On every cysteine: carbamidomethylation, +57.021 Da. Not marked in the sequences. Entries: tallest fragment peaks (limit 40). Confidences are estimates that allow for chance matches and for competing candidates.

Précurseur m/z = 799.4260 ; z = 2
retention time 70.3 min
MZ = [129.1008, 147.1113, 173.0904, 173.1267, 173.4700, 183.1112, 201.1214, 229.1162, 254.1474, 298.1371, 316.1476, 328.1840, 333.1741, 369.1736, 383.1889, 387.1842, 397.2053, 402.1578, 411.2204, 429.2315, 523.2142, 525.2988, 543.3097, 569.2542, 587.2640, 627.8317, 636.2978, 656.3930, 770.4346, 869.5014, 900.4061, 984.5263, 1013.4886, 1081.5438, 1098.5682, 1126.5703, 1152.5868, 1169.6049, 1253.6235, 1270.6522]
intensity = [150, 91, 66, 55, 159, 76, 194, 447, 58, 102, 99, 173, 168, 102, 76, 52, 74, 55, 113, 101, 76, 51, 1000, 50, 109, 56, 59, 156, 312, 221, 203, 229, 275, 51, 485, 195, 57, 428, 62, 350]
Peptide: IDVTANDVNLPLGEK, probability 99%
PTMs: none | Elemental formula: C69H116N18O25 | Share of listed intensity explained: 76% | Bonds covered: 12 of 14 | Neutral mass: 1596.837 Da | Order not fixed by the main ion series: I1-D2, G13-E14
Annotation:
129.1008,y1-H2O
147.1113,y1
173.0904,int. TA
201.1214,a2
229.1162,b2
316.1476,y3-NH3
328.1840,b3
333.1741,y3
387.1842,int. DVTA
397.2053,int. PLGE
402.1578,int. TAND
411.2204,b4-H2O
429.2315,b4
525.2988,y5-H2O
543.3097,y5
656.3930,y6
770.4346,y7
869.5014,y8
984.5263,y9
1081.5438,y10-NH3
1098.5682,y10
1152.5868,b11
1169.6049,y11
1253.6235,y12-NH3
1270.6522,y12

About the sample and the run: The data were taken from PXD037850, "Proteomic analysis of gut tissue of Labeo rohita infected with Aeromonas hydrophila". The origin of the sample is Labeo rohita. Conditions of this sample: material: intestine tissue; treatment: vehicle (PBS injection); time: 48 hours post infection. Digestion enzyme: trypsin. MS instrument: Orbitrap Fusion | fragmentation: HCD.